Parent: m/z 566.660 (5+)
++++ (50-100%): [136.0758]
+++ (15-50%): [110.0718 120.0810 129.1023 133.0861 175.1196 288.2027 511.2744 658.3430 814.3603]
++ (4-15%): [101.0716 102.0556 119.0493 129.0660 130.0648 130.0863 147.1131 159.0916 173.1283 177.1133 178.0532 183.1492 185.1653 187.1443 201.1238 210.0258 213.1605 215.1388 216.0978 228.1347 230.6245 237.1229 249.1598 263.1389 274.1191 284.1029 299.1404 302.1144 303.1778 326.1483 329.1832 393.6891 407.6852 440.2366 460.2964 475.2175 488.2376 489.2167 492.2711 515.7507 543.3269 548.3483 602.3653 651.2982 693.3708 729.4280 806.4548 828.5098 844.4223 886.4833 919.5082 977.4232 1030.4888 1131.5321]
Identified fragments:
y1 +R 175.1196
y2 +Q 303.1778
y3 +H 440.2366
y4 +A 511.2744
y5 +F 658.3430
y6 +W 844.4223
y8 +GE 1030.4888
y8++ 515.7507
y9 +T 1131.5321
b5 488.2376
b6 +Y 651.2982
b7 +Y 814.3603
b7++ 407.6852
b8 +Y 977.4232
b8++ 489.2167
internal-IN 228.1347
internal-VY 263.1389
imm Q 101.0716
imm E 102.0556
imm H 110.0718
imm F 120.0810
imm Y 136.0758
imm W 159.0916
What it could be:
* HGHGVYYYINNDTYTGEWFAHQR picked at isotope +1, 0.90
PTMs: none | Calculated monoisotopic mass: 2827.2528 Da | Bonds covered: 12 of 22 | Taxon: Homo sapiens | Precursor neutral mass: 2828.264 Da (M+1 peak) | Order not shown by the fragments: H1-V5, I9-Y14, G16-E17

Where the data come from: The material is from Homo sapiens. Peptides were produced with trypsin as the protease. The fragments were produced by HCD.